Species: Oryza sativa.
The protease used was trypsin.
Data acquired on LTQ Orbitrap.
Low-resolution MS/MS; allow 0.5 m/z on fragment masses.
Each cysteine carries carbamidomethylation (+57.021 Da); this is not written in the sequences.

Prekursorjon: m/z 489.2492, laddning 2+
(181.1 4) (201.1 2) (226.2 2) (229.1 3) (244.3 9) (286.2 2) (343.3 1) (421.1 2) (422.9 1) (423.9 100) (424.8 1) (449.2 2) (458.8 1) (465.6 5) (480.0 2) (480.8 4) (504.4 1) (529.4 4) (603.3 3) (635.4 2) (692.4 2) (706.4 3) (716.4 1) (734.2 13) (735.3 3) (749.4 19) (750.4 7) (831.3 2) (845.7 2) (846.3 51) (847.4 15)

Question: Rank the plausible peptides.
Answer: MPGYWVPK (99%)

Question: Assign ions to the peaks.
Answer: 423.9 is y7^2+, 846.3 is y7, 749.4 is y6, 847.4 is y7 isotope, 734.2 is b6, 244.3 is y2, 750.4 is y6 isotope, 529.4 is y4, 735.3 is b6 isotope, 229.1 is b2, 706.4 is a6, 226.2 is y2-18, 449.2 is b4, 692.4 is y5

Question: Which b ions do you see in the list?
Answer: b2, b4 and b6.

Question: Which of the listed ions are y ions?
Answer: y2, y4, y5, y6 and y7.

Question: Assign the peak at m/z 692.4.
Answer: That's y5 at m/z 692.4, in other words the last 5 residues (YWVPK), charge 1+.